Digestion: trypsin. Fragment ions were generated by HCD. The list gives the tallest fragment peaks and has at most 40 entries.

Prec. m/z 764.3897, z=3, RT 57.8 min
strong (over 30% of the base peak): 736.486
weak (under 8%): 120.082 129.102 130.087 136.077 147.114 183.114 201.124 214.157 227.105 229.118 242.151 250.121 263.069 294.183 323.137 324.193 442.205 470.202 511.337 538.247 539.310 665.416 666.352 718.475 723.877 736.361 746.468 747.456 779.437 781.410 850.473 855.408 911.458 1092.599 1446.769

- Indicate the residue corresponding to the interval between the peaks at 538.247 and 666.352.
  A difference of 128.105 is observed; it matches lysine (K), residue mass 128.095.

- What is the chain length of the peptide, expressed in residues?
  19 residues long.

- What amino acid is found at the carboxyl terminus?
  K, that is, lysine.

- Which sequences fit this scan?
  EVIQIM[+15.9949]DPEQEIALKEFDK
Confidence in the match: 99%

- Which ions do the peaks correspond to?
  147.114 [y1] | 538.247 [y4] | 666.352 [y5] | 779.437 [y6] | 850.473 [y7] | 1092.599 [y9] | 1446.769 [y12] | 723.877 [y12²⁺] | 781.410 [y13²⁺] | 911.458 [y15²⁺] | 229.118 [b2] | 129.102 [y1-H2O] | 130.087 [y1-NH3] | 324.193 [b3-H2O] | 201.124 [a2] | 120.082 [F immonium]

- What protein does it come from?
  NifU-like protein, mitochondrial (NFU1, P32860), residues 223 to 241.

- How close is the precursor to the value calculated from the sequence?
  Taking 764.3874 as the calculated m/z, the error equals +3.1 ppm.

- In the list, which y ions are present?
  y1, y4, y5, y6, y7, y9, y12, y13 and y15.

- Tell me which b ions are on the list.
  b2.